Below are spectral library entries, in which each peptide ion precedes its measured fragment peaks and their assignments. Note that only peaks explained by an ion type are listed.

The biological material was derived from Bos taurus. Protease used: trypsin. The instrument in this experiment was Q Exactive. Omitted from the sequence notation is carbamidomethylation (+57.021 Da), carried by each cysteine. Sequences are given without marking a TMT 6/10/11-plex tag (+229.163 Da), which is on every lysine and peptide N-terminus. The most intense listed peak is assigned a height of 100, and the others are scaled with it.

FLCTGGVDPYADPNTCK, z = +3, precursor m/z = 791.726
120.081 = 35 = imm(F)
136.076 = 50 = imm(Y)
185.092 = 10 = internal-DP-CO
212.103 = 15 = internal-PN
213.088 = 8 = internal-DP
230.171 = 100 = whole tag
233.129 = 33 = internal-PY-CO
261.124 = 16 = internal-PY
332.161 = 7 = internal-PYA
376.276 = 37 = y1
377.239 = 14 = b1
415.723 = 6 = y5-H2O^2+
416.217 = 9 = y5-NH3^2+
424.729 = 13 = y5^2+
447.188 = 15 = internal-DPYA
490.323 = 14 = b2
536.307 = 20 = y2
637.355 = 16 = y3
650.354 = 9 = b3
751.399 = 15 = b4
808.422 = 7 = b5
848.450 = 37 = y5
865.445 = 21 = b6
963.478 = 8 = y6
964.507 = 11 = b7
1079.540 = 30 = b8
Confidence: firm, 99%

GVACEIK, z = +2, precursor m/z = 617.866
102.055 = 6 = imm(E)
133.043 = 5 = imm(C(cam))
230.170 = 100 = whole tag
259.197 = 4 = a1
287.192 = 16 = b1
358.266 = 12 = a2
376.276 = 38 = y1
386.260 = 14 = b2
457.297 = 9 = b3
489.360 = 11 = y2
718.377 = 7 = a5
746.366 = 13 = b5
778.435 = 7 = y4
849.469 = 10 = y5
859.455 = 6 = b6
Confidence: firm, 98%

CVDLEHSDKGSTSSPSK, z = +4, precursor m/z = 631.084
102.055 = 11 = imm(E)
110.072 = 100 = imm(H)
230.170 = 47 = whole tag
280.684 = 18 = y3^2+
376.276 = 21 = y1
390.200 = 7 = b1
463.307 = 25 = y2
489.268 = 5 = b2
492.244 = 6 = b6^2+
560.361 = 34 = y3
604.296 = 39 = b3
626.580 = 6 = parent-H2O^4+
626.827 = 5 = parent-NH3^4+
647.394 = 9 = y4
668.894 = 5 = y9^2+
717.382 = 12 = b4
726.409 = 9 = y10^2+
734.426 = 7 = y5
769.925 = 21 = y11^2+
818.428 = 5 = a5
838.456 = 6 = y12^2+
846.422 = 28 = b5
Confidence: firm, 99%

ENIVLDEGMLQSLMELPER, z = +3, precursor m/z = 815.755
101.071 = 23 = imm(Q)
102.055 = 25 = imm(E)
104.053 = 63 = imm(M)
175.119 = 74 = y1
201.123 = 23 = internal-SL
227.102 = 49 = internal-PE
229.118 = 23 = internal-LD
230.170 = 100 = whole tag
242.149 = 26 = internal-LQ
245.076 = 26 = internal-DE
302.098 = 30 = internal-DEG
384.187 = 44 = y3-NH3
401.214 = 86 = y3
473.255 = 28 = b2
514.297 = 56 = y4
558.345 = 23 = a3
586.336 = 72 = b3
643.338 = 28 = y5
685.407 = 96 = b4
774.379 = 48 = y6
798.493 = 48 = b5
887.465 = 24 = y7
913.517 = 58 = b6
974.495 = 57 = y8
1042.555 = 21 = b7
1099.582 = 85 = b8
1102.555 = 36 = y9
1230.623 = 39 = b9
Confidence: firm, 99%

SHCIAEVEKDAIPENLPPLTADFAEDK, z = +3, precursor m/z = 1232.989
230.170 = 71 = whole tag
317.202 = 13 = b1
341.146 = 20 = internal-PEN
376.276 = 55 = y1
491.303 = 14 = y2
595.309 = 12 = internal-PPLTAD
614.293 = 11 = b3
620.345 = 10 = y3
691.384 = 13 = y4
716.880 = 51 = y11^2+
727.375 = 12 = b4
798.413 = 9 = b5
814.429 = 66 = b10^2+
838.451 = 27 = y5
849.948 = 63 = b11^2+
906.491 = 100 = b12^2+
927.457 = 14 = b6
953.476 = 12 = y6
1024.517 = 12 = y7
1076.561 = 34 = b15^2+
1125.560 = 13 = y8
1133.103 = 39 = b16^2+
1155.569 = 10 = b8
1227.314 = 10 = parent-NH3^3+
1335.703 = 20 = y10
1432.754 = 67 = y11
Confidence: firm, 99%

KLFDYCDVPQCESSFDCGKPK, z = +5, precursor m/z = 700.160
120.081 = 26 = imm(F)
133.043 = 21 = imm(C(cam))
136.076 = 26 = imm(Y)
198.124 = 15 = internal-PQ-CO
226.119 = 51 = internal-PQ
230.170 = 100 = whole tag
290.080 = 10 = internal-CE
376.275 = 26 = y1
386.149 = 11 = internal-PQC
456.306 = 11 = y2-NH3
473.329 = 63 = y2
481.807 = 65 = b4^2+
524.323 = 32 = y5^2+
563.339 = 19 = b5^2+
581.836 = 20 = y6^2+
643.358 = 13 = b6^2+
655.372 = 22 = y7^2+
666.667 = 11 = y13^3+
742.402 = 42 = y9^2+
750.402 = 72 = b8^2+
806.923 = 21 = y10^2+
886.939 = 36 = y11^2+
942.453 = 11 = y12-NH3^2+
999.492 = 11 = y13^2+
Confidence: firm, 99%